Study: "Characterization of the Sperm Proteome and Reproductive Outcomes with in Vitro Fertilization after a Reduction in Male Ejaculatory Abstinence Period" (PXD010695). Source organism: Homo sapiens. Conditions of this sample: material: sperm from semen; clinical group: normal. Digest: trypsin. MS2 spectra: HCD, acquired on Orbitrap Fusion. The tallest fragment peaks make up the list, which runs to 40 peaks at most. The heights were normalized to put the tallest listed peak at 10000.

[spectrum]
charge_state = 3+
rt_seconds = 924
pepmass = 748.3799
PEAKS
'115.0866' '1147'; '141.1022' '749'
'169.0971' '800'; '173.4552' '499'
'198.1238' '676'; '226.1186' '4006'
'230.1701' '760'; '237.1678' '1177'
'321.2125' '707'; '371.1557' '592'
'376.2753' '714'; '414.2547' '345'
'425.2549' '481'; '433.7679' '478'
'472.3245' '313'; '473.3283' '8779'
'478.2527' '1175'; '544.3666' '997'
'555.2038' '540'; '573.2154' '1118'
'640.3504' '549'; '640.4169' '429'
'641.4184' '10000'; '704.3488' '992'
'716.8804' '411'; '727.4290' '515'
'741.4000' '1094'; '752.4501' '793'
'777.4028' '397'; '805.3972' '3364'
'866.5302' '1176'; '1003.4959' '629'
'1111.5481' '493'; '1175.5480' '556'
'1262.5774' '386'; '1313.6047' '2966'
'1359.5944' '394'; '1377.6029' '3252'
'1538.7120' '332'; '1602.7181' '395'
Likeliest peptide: (tmt)-TM(ox)PETPTGDSDPQPAPK(tmt) (0.99)
Molecular formula: C90[13C]8H157N21[15N]2O34S
Calculated monoisotopic mass: 2242.1193 Da
Share of listed intensity explained: 93%
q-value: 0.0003
From protein: Sperm protein associated with the nucleus on the X chromosome B1 (SPANXB1, Q9NS25)
Organism: Homo sapiens
Fragment assignments: 141.1022 [int(PA-CO)] | 169.0971 [int(PA)] | 198.1238 [int(PQ-CO)] | 226.1186 [int(PQ)] | 230.1701 [cleaved tag] | 237.1678 [y2++] | 321.2125 [y4++] | 371.1557 [int(PTGD)] | 376.2753 [y1] | 414.2547 [b2-CH4SO] | 425.2549 [y6-NH3++] | 433.7679 [y6++] | 473.3283 [y2] | 478.2527 [b2] | 544.3666 [y3] | 573.2154 [int(PTGDSD)] | 640.3504 [b4-CH4SO] | 641.4184 [y4] | 704.3488 [b4] | 741.4000 [b5-CH4SO] | 752.4501 [y5-NH3] | 777.4028 [a5] | 805.3972 [b5] | 866.5302 [y6] | 1003.4959 [b7] | 1111.5481 [b9-CH4SO] | 1175.5480 [b9] | 1262.5774 [b10] | 1313.6047 [b11-CH4SO] | 1359.5944 [b11-H2O] | 1377.6029 [b11] | 1538.7120 [b13-CH4SO] | 1602.7181 [b13]